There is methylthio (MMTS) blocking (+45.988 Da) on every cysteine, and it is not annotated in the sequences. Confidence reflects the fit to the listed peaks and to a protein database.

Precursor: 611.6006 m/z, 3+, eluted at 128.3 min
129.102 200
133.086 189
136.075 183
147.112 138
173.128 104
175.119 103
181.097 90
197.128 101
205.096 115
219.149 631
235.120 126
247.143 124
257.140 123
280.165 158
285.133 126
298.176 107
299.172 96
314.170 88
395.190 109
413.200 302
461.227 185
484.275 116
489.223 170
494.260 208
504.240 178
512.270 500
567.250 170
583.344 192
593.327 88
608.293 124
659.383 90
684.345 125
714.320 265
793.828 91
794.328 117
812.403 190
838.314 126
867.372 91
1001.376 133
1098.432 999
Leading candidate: VFGFFHPYCNAGGGGEK
Probability correct: 90%
Runners-up: none
Mods: only the fixed ones | Monoisotopic mass: 1831.7810 Da | Precursor error: -0.6 ppm | Backbone bonds with an ion: 6 of 16 | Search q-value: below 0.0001 | Taxon: Saccharomyces cerevisiae | Observed mass: 1831.780 Da
Peak identities: 1098.432 y11; 219.149 a2; 129.102 y1-H2O; 136.075 imm. Y; 504.240 y6; 489.223 internal GFFH; 147.112 y1; 1001.376 y10; 838.314 y9; 247.143 b2; 794.328 y15²⁺ M+1; 793.828 y15²⁺

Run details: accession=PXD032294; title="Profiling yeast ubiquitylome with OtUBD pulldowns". The sample is from Saccharomyces cerevisiae. Sample details: material: whole cell lysate, affinity pulldown eluate; medium: YPD; time: mid-exponential phase. Peptides were generated by digestion with trypsin. Acquired on Q Exactive.